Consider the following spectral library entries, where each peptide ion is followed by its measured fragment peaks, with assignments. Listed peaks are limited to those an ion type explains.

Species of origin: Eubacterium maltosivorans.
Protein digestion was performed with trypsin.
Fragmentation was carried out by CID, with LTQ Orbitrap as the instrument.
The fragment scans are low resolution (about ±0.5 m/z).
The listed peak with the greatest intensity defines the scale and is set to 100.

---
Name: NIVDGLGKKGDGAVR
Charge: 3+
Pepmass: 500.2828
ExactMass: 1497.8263
masses: [200.07, 228.02, 402.44, 482.19, 483.03, 529.63, 587.16, 636.63, 692.98]
heights: [11, 7, 4, 3, 8, 9, 12, 100, 3]
assignment: ["a2", "b2", "y4", "b5-17", "b10-18^2", "y11^2", "y12^2", "y13^2", "y14^2"]
Estimated confidence: 0.99